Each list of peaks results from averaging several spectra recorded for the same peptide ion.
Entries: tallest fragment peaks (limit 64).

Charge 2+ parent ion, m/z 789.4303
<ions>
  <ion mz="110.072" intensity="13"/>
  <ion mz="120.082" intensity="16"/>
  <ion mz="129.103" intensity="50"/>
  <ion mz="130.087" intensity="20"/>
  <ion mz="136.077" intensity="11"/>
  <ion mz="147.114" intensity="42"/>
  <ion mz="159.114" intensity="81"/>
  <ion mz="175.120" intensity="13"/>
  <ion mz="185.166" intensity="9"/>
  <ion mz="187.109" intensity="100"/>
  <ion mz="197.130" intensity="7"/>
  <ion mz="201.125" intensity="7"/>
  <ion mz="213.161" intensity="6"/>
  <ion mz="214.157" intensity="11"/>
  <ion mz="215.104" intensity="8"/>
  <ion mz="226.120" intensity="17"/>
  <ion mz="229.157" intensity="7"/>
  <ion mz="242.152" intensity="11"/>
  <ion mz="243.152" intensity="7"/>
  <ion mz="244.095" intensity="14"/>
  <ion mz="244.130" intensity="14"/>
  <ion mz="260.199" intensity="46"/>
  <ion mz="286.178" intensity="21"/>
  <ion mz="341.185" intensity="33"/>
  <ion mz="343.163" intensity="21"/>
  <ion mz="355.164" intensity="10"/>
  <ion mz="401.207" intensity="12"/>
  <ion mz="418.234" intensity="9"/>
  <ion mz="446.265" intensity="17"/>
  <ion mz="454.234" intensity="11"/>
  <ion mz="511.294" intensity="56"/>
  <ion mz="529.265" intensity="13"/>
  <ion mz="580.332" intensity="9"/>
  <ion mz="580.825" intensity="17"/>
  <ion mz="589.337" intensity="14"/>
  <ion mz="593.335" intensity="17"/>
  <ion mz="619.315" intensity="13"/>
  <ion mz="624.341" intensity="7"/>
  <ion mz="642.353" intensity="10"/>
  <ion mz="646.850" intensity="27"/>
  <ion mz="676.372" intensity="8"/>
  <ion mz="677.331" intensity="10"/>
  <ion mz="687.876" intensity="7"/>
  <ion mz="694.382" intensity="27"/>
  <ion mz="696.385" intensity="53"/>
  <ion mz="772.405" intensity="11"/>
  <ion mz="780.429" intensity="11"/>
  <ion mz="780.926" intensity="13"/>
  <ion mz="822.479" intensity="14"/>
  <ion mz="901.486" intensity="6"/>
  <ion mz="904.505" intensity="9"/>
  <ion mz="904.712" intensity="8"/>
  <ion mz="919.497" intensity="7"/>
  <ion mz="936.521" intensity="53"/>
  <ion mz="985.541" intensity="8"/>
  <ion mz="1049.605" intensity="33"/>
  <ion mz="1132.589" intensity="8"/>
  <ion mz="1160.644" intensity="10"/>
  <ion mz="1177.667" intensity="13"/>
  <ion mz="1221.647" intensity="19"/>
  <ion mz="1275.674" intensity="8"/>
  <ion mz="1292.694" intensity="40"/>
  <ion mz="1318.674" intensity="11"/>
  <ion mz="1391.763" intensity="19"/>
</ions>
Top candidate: SVVDQINKTFGELK (0.99)
Mods: none
Molecular formula: C70H116N18O23
Theoretical neutral mass: 1576.8461 Da
Share of listed intensity explained: 75%
Bonds covered: 11 of 13
Protein match: Protein YhjJ (yhjJ, P37648)
Location: 230-243
Fragment ions: 120.082 [imm(F)], 129.103 [y1-18], 130.087 [y1-17], 147.114 [y1], 159.114 [a2], 187.109 [b2], 214.157 [int(QI-28)], 215.104 [int(VD)], 242.152 [int(QI)], 243.152 [int(NK)], 244.095 [int(DQ)], 260.199 [y2], 286.178 [b3], 343.163 [int(VDQ)], 401.207 [b4], 446.265 [y4], 529.265 [b5], 580.332 [y10-18^2+], 580.825 [y10-17^2+], 589.337 [y10^2+], 593.335 [y5], 624.341 [b6-18], 642.353 [b6], 646.850 [y11^2+], 676.372 [y6-18], 687.876 [y12-17^2+], 694.382 [y6], 696.385 [y12^2+], 780.429 [parent-18^2+], 780.926 [parent-17^2+], 822.479 [y7], 919.497 [y8-17], 936.521 [y8], 985.541 [b9], 1049.605 [y9], 1160.644 [y10-17], 1177.667 [y10], 1275.674 [y11-17], 1292.694 [y11], 1318.674 [b12], 1391.763 [y12]

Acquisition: The sample is from Escherichia coli. The experiment used HCD for fragmentation.